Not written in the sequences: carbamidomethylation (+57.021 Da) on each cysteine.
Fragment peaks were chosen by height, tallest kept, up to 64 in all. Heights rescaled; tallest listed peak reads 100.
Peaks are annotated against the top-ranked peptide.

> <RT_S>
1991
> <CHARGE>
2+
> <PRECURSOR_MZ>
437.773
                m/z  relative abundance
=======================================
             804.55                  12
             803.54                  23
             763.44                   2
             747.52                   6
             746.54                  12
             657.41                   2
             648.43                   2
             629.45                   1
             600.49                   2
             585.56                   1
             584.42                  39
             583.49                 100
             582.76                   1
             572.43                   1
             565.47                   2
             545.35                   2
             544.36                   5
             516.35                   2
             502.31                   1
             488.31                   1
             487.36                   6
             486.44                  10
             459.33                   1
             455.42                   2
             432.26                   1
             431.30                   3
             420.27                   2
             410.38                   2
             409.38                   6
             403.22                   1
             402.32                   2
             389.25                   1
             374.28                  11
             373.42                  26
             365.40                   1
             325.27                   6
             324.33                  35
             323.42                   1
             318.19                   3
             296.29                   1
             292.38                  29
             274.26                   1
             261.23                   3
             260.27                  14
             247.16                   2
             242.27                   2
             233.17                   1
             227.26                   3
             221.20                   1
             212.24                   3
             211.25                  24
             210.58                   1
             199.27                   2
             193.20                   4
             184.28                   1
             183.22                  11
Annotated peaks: 260.27 y2, 373.42 y3, 486.44 y4, 583.49 y5, 746.54 y6, 803.54 y7, 402.32 y7^2+, 292.38 y5^2+ or b3, 584.42 y5 13C, 747.52 y6 13C, 804.55 y7 13C
Proposed sequence: AGYPIILK (confidence 99%)
Modified residues: none | Molecular formula: C43H71N9O10 | Calculated mass: 873.5324 Da | Bonds covered: 6 of 7 | Neutral mass: 873.531 Da

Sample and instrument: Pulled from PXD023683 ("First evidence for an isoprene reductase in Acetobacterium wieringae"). Recorded for this sample: organism: enrichment culture (Acetobacterium wieringae and Comamonas sp.); material: cells; medium: H2/bicarbonate minimal medium; treatment: isoprene; time: 10 days. Proteins were proteolysed with trypsin. The measurements used Orbitrap Fusion Lumos as the mass spectrometer and HCD for fragmentation. The fragment scans are low resolution (about ±0.5 m/z).